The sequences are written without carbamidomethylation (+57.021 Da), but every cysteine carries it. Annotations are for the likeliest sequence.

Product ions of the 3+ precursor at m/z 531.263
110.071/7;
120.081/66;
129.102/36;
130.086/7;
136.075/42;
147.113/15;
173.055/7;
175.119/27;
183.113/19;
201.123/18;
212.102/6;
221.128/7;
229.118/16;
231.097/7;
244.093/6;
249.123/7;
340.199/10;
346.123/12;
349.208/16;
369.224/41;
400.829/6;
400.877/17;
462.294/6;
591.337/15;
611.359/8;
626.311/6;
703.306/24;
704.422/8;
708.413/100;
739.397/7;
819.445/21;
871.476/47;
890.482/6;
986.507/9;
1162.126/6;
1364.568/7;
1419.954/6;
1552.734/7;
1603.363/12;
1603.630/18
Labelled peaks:
- 120.081: imm(F)
- 136.075: imm(Y)
- 175.119: y1
- 201.123: a2
- 212.102: int PN
- 221.128: int FT-28
- 229.118: b2
- 231.097: int TE
- 249.123: int FT
- 340.199: int PNK
- 346.123: int TED
- 369.224: y3
- 611.359: y5
- 708.413: y6
- 871.476: y7
- 986.507: y8
Sequence: LDFTEDYPNKPPR (firm)
Modifications: none | Elemental formula: C72H106N18O23 | Monoisotopic mass: 1590.7678 Da | Intensity explained: 60% | From protein: E2 ubiquitin-conjugating enzyme (Q2MK71) | Residues: 57-69 | Protein's organism: Schistosoma mansoni | Measured neutral mass: 1590.767 Da

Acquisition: Origin (species): Schistosoma mansoni. Protease used: trypsin. Which instrument? Q Exactive HF.